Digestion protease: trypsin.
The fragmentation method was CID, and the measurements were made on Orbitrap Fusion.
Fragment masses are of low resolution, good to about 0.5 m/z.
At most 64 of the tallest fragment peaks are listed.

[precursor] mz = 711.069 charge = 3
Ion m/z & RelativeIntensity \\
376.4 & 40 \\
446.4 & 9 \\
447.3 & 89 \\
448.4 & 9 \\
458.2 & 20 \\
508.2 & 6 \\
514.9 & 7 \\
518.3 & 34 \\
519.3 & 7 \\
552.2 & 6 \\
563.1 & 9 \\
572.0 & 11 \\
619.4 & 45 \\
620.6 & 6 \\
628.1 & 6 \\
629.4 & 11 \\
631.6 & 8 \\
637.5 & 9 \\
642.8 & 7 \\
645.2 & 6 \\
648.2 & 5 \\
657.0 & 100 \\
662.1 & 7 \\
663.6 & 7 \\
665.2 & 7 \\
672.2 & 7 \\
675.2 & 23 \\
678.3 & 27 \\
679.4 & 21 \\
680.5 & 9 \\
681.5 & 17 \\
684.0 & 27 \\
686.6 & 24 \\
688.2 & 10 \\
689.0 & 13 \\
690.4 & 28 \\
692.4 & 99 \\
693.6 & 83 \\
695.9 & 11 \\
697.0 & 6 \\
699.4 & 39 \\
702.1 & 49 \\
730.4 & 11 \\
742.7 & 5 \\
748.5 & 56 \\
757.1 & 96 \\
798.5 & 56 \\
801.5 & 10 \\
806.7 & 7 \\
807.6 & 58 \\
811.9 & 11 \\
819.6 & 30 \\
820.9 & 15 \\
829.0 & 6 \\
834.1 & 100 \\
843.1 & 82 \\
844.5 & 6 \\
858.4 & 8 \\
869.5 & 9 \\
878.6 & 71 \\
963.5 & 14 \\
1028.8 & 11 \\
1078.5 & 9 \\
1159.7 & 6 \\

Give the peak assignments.
376.4 -> y1 +K[TMT6plex], 447.3 -> y2 +A, 518.3 -> y3 +A, 619.4 -> y4 +T, 748.5 -> y5 +E, 819.6 -> y6 +A, 552.2 -> y8^2+ +NK[Acetyl], 637.5 -> y10^2+ +GL, 688.2 -> y11^2+ +T, 858.4 -> b6, 458.2 -> b7^2+ +G, 514.9 -> b8^2+ +L, 572.0 -> b9^2+ +N, 657.0 -> b10^2+ +K[Acetyl], 692.4 -> b11^2+ +A, 757.1 -> b12^2+ +E, 807.6 -> b13^2+ +T, 843.1 -> b14^2+ +A, 878.6 -> b15^2+ +A, 730.4 -> y5-18, 798.5 -> b13-18^2+, 834.1 -> b14-18^2+, 869.5 -> b15-18^2+, 801.5 -> y14^2+ or y6-18, 448.4 -> y2 M+1, 519.3 -> y3 M+1

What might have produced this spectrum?
1) [TMT6plex]-HYGGLTGLNK[Acetyl]AETAAK[TMT6plex] [0.99]

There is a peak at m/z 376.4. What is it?
m/z 376.4 is labelled y1, which refers to the last residue (K), charge 1+.

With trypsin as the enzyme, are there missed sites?
Count: 0.

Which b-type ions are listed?
b6, b7, b8, b9, b10, b11, b12, b13, b14 and b15.

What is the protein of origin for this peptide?
Phosphoglycerate mutase 2 (PGAM2, P15259), residues 91 to 106 (not unique: other genes encoding it, 2).